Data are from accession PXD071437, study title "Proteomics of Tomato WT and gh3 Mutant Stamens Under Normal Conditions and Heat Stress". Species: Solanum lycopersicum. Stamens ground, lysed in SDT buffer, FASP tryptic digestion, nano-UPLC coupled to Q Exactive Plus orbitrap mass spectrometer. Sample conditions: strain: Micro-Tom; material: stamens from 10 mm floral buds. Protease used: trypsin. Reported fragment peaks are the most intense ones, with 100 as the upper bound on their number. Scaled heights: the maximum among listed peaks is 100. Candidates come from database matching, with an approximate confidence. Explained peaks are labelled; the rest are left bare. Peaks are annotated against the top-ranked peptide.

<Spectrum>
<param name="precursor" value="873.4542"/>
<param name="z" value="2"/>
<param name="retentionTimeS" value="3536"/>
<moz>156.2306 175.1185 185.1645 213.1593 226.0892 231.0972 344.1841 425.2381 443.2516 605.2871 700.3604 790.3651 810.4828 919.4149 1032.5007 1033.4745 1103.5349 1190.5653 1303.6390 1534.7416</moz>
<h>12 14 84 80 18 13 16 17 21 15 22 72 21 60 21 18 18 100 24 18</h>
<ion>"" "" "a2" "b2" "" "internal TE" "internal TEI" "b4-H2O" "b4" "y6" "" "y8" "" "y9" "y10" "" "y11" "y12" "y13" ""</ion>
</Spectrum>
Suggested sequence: IVTEISALEGQSNGAEK [90%]
Molecular formula: C73H124N20O29
Theoretical neutral mass: 1744.8843 Da
Precursor mass error: +5.5 ppm
Bond coverage: 8 of 16
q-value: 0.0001
Taxon: Solanum lycopersicum
Measured neutral mass: 1744.894 Da
Order not fixed by the main ion series: I1-V2, T3-E4, G10-Q11, S12-K17